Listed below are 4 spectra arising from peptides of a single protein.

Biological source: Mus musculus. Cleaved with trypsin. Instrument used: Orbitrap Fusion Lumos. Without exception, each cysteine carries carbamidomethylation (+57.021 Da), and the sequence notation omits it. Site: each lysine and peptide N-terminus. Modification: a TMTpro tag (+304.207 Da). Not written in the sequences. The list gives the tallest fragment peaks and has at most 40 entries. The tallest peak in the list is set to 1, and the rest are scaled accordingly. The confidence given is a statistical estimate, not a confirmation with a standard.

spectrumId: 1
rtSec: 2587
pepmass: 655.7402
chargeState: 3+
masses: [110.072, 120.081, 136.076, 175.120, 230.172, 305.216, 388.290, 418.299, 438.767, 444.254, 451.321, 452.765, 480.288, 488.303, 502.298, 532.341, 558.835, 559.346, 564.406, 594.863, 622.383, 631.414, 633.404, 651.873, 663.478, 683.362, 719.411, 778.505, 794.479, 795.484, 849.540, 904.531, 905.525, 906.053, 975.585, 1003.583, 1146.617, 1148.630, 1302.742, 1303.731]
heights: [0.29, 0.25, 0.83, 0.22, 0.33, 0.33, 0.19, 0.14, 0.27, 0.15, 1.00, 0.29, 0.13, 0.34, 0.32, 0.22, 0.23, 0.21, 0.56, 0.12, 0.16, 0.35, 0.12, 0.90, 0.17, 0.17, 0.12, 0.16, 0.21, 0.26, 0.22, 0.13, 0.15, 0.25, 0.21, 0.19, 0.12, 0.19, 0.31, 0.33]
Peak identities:
451.321 → y1 +K
564.406 → y2 +I
663.478 → y3 +V
778.505 → y4 +D
849.540 → y5 +A
904.531 → b5
452.765 → b5++
1003.583 → b6 +V
502.298 → b6++
558.835 → b7++ +L
1302.742 → b9 +AD
651.873 → b9++
444.254 → b5-NH3++
305.216 → tag ion
Likeliest peptide: REVNTVLADVIK 0.99

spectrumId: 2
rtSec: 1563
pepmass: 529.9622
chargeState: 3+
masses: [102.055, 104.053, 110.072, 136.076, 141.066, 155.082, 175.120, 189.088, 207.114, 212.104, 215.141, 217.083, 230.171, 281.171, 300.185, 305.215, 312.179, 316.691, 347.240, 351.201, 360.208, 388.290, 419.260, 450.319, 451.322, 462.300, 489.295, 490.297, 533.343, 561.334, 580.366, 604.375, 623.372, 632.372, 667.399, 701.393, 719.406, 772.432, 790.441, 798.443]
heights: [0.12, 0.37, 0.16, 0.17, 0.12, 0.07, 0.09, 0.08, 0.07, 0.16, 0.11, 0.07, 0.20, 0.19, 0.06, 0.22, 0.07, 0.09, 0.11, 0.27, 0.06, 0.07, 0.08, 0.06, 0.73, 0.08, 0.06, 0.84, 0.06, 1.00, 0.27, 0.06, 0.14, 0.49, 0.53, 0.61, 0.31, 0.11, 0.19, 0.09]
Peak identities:
451.322 → y1 +K
580.366 → y2 +E
667.399 → y3 +S
798.443 → y4 +M
419.260 → b2 +GG
490.297 → b3 +A
561.334 → b4 +A
632.372 → b5 +A
719.406 → b6 +S
790.441 → b7 +A
701.393 → b6-H2O
772.432 → b7-H2O
462.300 → a3
533.343 → a4
604.375 → a5
189.088 → int(SE-CO)
217.083 → int(SE)
102.055 → immonium E
104.053 → immonium M
305.215 → tag ion
Likeliest peptide: GGAAASAMSEK 0.99

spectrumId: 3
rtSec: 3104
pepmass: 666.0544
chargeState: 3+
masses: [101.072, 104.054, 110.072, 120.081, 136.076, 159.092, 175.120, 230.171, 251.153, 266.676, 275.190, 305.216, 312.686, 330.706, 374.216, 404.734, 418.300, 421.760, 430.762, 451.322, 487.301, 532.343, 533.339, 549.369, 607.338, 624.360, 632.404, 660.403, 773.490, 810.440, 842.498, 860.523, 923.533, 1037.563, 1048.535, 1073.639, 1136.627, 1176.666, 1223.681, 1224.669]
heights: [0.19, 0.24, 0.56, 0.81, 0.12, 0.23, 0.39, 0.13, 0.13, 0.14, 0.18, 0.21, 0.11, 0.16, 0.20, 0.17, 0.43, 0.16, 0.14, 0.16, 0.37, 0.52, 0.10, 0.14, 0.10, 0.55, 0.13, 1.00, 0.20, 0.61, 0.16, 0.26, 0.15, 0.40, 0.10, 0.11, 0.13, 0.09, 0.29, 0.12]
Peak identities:
175.120 → y1 +R
374.216 → y3 +AQ
487.301 → y4 +L
624.360 → y5 +H
312.686 → y5++
810.440 → y6 +W
923.533 → y7 +L
1037.563 → y8 +N
1136.627 → y9 +V
1223.681 → y10 +S
418.300 → b1 +L
532.343 → b2 +N
660.403 → b3 +Q
773.490 → b4 +L
860.523 → b5 +S
1073.639 → b7 +VN
607.338 → y5-NH3
842.498 → b5-H2O
632.404 → a3
251.153 → int(HL)
101.072 → immonium Q
110.072 → immonium H
159.092 → immonium W
305.216 → tag ion
Likeliest peptide: LNQLSVNLWHLAQR 0.99

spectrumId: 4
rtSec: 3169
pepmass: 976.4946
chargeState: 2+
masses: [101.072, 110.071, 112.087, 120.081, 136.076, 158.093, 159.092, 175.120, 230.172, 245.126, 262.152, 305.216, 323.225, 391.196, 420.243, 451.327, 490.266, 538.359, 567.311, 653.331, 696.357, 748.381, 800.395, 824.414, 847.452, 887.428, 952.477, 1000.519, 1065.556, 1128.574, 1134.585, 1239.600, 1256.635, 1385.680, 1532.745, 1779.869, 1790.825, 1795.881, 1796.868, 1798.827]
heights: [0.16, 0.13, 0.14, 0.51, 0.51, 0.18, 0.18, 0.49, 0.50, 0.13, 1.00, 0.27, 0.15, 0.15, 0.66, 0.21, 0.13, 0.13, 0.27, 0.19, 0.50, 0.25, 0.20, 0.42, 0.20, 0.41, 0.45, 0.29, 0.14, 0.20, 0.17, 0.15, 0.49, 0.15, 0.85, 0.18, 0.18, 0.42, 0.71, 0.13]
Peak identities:
175.120 → y1 +R
262.152 → y2 +S
391.196 → y3 +E
490.266 → y4 +V
653.331 → y5 +Y
800.395 → y6 +F
887.428 → y7 +S
1000.519 → y8 +L
1128.574 → y9 +Q
1256.635 → y10 +Q
1385.680 → y11 +E
1532.745 → y12 +F
420.243 → b1 +D
567.311 → b2 +F
696.357 → b3 +E
824.414 → b4 +Q
952.477 → b5 +Q
1065.556 → b6 +L
158.093 → y1-NH3
245.126 → y2-NH3
1239.600 → y10-NH3
1134.585 → b7-H2O
101.072 → immonium Q
112.087 → immonium R-NH3
120.081 → immonium F
136.076 → immonium Y
305.216 → tag ion
Likeliest peptide: DFEQQLSFYVESR 0.99

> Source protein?
VPS35 endosomal protein-sorting factor-like (Vps35l, Q8BWQ6).

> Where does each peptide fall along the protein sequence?
GGAAASAMSEK (147-157), REVNTVLADVIK (520-531), DFEQQLSFYVESR (649-661), LNQLSVNLWHLAQR (909-922).

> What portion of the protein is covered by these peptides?
Of 963 residues, they cover 50 (5%).